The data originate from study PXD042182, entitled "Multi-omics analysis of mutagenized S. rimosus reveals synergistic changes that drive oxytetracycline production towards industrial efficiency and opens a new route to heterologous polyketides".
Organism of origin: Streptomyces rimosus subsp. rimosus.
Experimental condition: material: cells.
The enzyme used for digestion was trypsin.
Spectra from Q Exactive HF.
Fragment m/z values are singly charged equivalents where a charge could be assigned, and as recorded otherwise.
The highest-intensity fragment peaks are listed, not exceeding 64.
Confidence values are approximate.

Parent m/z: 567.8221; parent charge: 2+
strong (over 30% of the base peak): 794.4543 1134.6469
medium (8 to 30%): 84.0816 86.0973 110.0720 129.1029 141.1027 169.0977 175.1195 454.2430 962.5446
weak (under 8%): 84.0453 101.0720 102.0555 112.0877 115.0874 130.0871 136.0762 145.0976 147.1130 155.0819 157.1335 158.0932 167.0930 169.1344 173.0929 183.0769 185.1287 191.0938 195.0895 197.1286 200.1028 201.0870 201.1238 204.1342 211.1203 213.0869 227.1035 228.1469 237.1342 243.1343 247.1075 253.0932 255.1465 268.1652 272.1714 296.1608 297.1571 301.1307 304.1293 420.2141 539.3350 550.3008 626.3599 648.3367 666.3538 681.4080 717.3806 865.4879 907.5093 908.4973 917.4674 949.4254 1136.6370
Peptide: TAPAPAPRPEK
Posterior probability: 80%
Close rivals: ARPELPAQPR 5%
More than one sequence is compatible with the scan.
Neutral mass: 1133.630 Da
Peak assignments, assuming the first: imm(E-H2O) 84.05; imm(K-NH3) 84.08; imm(E) 102.06; imm(R-NH3) 112.09; y1-H2O 129.10; y1-NH3 130.09; a2 145.10; y1 147.11; b2-H2O 155.08; b2 173.09; y5 626.36; y7 794.45; y8 865.49; y9 962.54